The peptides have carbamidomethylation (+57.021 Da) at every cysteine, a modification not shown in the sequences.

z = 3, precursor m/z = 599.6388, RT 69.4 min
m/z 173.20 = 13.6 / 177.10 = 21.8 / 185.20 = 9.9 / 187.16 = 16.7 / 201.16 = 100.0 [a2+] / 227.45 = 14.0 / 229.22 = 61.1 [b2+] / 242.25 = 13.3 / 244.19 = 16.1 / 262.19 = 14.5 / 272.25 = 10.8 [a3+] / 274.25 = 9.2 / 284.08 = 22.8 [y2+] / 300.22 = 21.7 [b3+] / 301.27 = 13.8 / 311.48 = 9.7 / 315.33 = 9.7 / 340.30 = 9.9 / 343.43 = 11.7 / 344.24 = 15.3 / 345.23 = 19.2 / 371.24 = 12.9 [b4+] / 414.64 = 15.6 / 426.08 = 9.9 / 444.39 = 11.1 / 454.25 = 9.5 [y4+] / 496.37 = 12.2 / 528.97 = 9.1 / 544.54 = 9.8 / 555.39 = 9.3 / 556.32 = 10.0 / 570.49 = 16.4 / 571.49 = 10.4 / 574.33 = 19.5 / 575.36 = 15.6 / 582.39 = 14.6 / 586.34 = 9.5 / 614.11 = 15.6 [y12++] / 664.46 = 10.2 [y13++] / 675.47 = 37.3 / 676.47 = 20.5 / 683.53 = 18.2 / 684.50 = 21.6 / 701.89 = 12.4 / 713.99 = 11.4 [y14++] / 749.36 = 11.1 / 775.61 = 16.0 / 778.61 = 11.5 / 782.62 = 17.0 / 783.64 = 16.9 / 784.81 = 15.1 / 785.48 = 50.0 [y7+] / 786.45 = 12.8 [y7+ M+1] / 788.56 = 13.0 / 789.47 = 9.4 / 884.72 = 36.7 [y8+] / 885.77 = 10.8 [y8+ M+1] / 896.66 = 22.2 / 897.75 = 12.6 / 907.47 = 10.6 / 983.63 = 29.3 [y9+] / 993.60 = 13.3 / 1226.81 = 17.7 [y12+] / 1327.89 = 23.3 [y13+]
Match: DIAAVTGGEVVSEDLGHK [confident, 99%]
Intensity explained: 41%; Backbone bonds with an ion: 10 of 17

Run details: Cleaved with trypsin. Fragmentation method: HCD. Fragment tolerance: 0.5 m/z.